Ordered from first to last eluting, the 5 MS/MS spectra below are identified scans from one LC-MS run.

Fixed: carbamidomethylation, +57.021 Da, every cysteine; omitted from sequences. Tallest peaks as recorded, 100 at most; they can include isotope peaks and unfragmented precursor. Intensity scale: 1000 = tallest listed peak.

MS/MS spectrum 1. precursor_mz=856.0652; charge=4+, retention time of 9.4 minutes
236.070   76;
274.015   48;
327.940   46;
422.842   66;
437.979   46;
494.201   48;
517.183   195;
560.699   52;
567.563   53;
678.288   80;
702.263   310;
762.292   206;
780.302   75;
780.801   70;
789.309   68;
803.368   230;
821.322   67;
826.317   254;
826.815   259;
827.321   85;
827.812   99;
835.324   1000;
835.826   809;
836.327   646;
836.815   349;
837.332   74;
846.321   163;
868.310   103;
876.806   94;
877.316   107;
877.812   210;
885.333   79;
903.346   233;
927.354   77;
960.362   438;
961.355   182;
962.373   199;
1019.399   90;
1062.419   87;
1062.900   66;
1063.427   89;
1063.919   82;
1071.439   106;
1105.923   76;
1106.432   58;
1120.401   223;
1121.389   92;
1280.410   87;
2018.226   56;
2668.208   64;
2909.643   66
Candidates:
1. SHCHRPQSSGCCSQPSGGSSCCGGGSGQHSGGC	good
Residues whose order the peaks leave open: S1-R5, P6-Q14, P15-S16, G17-S20, G27-Q28, H29-G31, G32-C33
Fragment annotation:
236.070  y2
517.183  y5
560.699  y12 2+
678.288  b5
702.263  y7
762.292  b13-H2O 2+
789.309  y8
826.317  b14-H2O 2+
826.815  b14-H2O 2+ iso1
827.321  b14-H2O 2+ iso2
835.324  b14 2+
835.826  b14 2+ iso1
836.327  b14 2+ iso2
846.321  y9
868.310  y19-NH3 2+
876.806  y19 2+
885.333  y10-H2O
903.346  y10
927.354  b16 2+
960.362  y11
1019.399  b19-NH3 2+
1062.419  b20-H2O 2+
1062.900  b20-NH3 2+
1071.439  b20 2+
1120.401  y12
1280.410  y13

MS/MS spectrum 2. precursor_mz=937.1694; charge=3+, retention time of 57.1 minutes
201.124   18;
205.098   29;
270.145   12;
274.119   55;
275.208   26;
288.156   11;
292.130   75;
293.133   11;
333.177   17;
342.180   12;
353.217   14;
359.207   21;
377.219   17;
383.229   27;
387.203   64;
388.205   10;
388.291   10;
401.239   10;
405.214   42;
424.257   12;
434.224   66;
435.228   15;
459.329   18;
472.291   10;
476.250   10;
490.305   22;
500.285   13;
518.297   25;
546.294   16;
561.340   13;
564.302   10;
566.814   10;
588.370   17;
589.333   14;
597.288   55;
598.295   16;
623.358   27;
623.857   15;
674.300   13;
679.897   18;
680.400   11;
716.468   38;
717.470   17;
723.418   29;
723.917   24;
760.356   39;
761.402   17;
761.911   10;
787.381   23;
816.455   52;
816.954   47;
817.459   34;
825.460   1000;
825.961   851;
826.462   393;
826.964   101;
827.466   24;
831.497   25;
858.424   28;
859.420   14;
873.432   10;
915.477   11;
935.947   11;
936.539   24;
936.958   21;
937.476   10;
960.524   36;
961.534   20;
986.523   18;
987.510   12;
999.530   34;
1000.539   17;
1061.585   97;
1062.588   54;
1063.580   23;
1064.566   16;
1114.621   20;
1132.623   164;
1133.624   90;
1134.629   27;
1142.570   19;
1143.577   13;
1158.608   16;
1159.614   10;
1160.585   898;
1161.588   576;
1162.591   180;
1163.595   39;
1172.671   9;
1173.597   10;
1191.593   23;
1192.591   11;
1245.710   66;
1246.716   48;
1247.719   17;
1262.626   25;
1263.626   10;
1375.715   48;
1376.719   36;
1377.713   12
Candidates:
1. RPEYSASQLKGFSLLATEDKEALKK	good
Residues whose order the peaks leave open: R1-K10, G11-F12
Fragment annotation:
201.124  internal SL
205.098  internal GF
274.119  internal GFS-H2O
275.208  y2
292.130  internal GFS
293.133  internal GFS iso1
388.291  y3
405.214  internal GFSL
459.329  y4
566.814  y10 2+
588.370  y5
623.358  y11 2+
623.857  y11 2+ iso1
679.897  y12 2+
680.400  y12 2+ iso1
716.468  y6
717.470  y6 iso1
723.418  y13 2+
723.917  y13 2+ iso1
816.455  y15-H2O 2+
816.954  y15-H2O 2+ iso1
817.459  y15-H2O 2+ iso2
825.460  y15 2+
825.961  y15 2+ iso1
826.462  y15 2+ iso2
826.964  y15 2+ iso3
831.497  y7
960.524  y8
961.534  y8 iso1
1061.585  y9
1062.588  y9 iso1
1114.621  y10-H2O
1132.623  y10
1133.624  y10 iso1
1134.629  y10 iso2
1245.710  y11
1246.716  y11 iso1
1247.719  y11 iso2

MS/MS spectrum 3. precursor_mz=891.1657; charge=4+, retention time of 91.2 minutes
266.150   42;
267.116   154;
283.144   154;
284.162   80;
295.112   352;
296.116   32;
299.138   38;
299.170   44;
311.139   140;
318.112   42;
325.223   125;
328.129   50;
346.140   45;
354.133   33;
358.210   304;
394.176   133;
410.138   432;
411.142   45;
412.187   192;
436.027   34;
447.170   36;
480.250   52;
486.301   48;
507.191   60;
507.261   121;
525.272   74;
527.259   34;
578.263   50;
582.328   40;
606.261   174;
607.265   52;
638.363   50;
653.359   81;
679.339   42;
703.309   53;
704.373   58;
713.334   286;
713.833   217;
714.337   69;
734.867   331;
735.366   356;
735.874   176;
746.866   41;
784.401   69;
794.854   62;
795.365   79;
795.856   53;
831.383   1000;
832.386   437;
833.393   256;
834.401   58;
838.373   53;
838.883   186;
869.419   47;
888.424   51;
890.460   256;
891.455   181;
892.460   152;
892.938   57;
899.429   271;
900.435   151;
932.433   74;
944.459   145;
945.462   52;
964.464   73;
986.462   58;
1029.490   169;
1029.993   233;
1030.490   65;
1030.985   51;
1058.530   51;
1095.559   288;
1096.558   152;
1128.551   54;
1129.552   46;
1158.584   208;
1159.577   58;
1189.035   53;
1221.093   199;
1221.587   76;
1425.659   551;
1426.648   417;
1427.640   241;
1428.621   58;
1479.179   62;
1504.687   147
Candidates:
1. M(ox)FDPVPVKQEAMDPVSVSYPSNYMESMKPNK	good
Residues whose order the peaks leave open: M1-F2, V7-Q9, E10-D13, P14-V17, P20-Y23, M24-E25, S26-M27, P29-K31
Fragment annotation:
266.150  internal PVS-H2O
267.116  a2
284.162  internal PVS
295.112  b2
296.116  b2 iso1
299.138  internal PSN
318.112  internal AMD
325.223  internal PVK
346.140  b3-CH4SO
358.210  y3
410.138  b3
411.142  b3 iso1
486.301  y4
507.191  b4
578.263  a5
582.328  internal PVKQE
606.261  b5
607.265  b5 iso1
653.359  internal PVKQEA
703.309  b6
704.373  y6
713.334  y12 2+
713.833  y12 2+ iso1
714.337  y12 2+ iso2
794.854  y13 2+
838.373  y14 2+
964.464  y8
1029.490  y18 2+
1029.993  y18 2+ iso1
1030.490  y18 2+ iso2
1030.985  y18 2+ iso3
1058.530  b9
1425.659  y12
1504.687  b13

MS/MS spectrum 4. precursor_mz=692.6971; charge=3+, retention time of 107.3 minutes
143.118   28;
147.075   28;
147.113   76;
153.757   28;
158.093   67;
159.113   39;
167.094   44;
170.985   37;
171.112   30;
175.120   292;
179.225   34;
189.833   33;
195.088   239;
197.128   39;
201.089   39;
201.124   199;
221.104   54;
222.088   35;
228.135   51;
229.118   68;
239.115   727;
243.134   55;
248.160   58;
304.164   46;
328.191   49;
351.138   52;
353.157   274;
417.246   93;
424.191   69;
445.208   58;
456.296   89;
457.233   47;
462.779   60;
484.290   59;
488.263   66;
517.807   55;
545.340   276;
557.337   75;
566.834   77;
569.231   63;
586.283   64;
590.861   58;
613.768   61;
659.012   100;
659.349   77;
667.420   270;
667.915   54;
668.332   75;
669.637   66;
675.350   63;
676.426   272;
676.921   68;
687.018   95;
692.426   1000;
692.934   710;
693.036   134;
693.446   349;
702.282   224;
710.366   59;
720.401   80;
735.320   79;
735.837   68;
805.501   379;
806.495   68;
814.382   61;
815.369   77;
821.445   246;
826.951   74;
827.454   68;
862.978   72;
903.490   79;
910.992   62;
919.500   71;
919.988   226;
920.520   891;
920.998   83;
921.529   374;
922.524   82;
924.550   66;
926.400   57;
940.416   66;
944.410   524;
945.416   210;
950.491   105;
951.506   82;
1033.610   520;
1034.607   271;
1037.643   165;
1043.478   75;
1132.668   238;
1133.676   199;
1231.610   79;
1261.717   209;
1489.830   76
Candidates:
1. THNAYDLEVIDIFKIER	firm
Residues whose order the peaks leave open: I12-F13
Fragment annotation:
158.093  y1-NH3
175.120  y1
201.124  internal DL-CO
221.104  b2-H2O
229.118  internal DL
239.115  b2
243.134  internal LE
304.164  y2
353.157  b3
417.246  y3
424.191  b4
457.233  internal DLEV
545.340  y4
566.834  y9 2+
659.012  y16 3+
659.349  y16 3+ iso1
687.018  precursor-NH3 3+
702.282  b6
805.501  y6
815.369  b7
826.951  y13 2+
827.454  y13 2+ iso1
903.490  y7-NH3
919.500  y15 2+
920.520  y7
921.529  y7 iso1
926.400  b8-H2O
944.410  b8
945.416  b8 iso1
1033.610  y8
1034.607  y8 iso1
1043.478  b9
1132.668  y9
1133.676  y9 iso1
1261.717  y10
1489.830  y12

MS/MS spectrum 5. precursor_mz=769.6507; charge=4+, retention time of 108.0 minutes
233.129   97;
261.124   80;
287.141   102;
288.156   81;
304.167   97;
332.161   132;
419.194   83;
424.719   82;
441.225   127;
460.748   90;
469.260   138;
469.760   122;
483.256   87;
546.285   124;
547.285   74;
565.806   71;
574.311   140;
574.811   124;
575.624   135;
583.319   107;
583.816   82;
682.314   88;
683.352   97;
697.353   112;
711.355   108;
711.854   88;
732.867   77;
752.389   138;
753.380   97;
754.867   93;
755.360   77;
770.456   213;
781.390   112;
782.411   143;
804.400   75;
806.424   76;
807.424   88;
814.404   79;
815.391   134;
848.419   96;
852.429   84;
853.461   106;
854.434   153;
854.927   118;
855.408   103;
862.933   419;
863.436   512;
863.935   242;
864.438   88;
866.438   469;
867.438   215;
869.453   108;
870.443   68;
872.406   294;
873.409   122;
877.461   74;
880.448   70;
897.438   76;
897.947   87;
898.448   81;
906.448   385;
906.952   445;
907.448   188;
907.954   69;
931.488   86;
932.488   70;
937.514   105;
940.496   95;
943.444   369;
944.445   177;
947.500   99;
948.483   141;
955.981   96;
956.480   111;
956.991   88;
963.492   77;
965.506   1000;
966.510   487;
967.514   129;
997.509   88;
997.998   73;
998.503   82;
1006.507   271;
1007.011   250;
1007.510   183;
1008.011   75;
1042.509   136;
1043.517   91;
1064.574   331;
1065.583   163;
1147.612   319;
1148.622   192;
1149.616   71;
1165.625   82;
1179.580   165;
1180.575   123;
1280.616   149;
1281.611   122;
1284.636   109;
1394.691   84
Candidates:
1. ALTLTHDNVVTVSPYALTHVAGPYNHWV	firm
Residues whose order the peaks leave open: A1-D7, P23-N25, W27-V28
Fragment annotation:
233.129  internal PY-CO
261.124  internal PY
288.156  internal TVS
304.167  y2
332.161  internal PYA
419.194  internal SPYA
424.719  b8-H2O 2+
441.225  y3
483.256  b9 2+
574.311  b11-H2O 2+
574.811  b11-H2O 2+ iso1
575.624  y15 3+
583.319  b11 2+
583.816  b11 2+ iso1
683.352  internal PYALTH
697.353  y12 2+
732.867  y13 2+
752.389  b7
806.424  b15 2+
814.404  y14 2+
815.391  y6
848.419  b8-H2O
862.933  y15 2+
863.436  y15 2+ iso1
863.935  y15 2+ iso2
864.438  y15 2+ iso3
866.438  b8
867.438  b8 iso1
872.406  y7
873.409  y7 iso1
897.438  y16-H2O 2+
897.947  y16-H2O 2+ iso1
898.448  y16-H2O 2+ iso2
906.448  y16 2+
906.952  y16 2+ iso1
907.448  y16 2+ iso2
907.954  y16 2+ iso3
937.514  a9
940.496  b18-NH3 2+
943.444  y8
944.445  y8 iso1
947.500  b9-H2O
948.483  b9-NH3
955.981  y17 2+
956.480  y17 2+ iso1
965.506  b9
966.510  b9 iso1
967.514  b9 iso2
997.509  y18-H2O 2+
997.998  y18-NH3 2+
998.503  y18-NH3 2+ iso1
1006.507  y18 2+
1007.011  y18 2+ iso1
1007.510  y18 2+ iso2
1008.011  y18 2+ iso3
1042.509  y9
1043.517  y9 iso1
1064.574  b10
1065.583  b10 iso1
1147.612  b11-H2O
1148.622  b11-H2O iso1
1149.616  b11-H2O iso2
1165.625  b11
1179.580  y10
1180.575  y10 iso1
1280.616  y11
1281.611  y11 iso1

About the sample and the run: Source species: Homo sapiens. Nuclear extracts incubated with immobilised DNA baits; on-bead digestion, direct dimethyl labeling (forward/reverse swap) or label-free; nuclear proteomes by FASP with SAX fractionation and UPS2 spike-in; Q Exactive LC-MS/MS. Sample details: treatment: SP1 motif DNA; method: label-free; reduction/alkylation: DTT and iodoacetamide. Frag. method: HCD.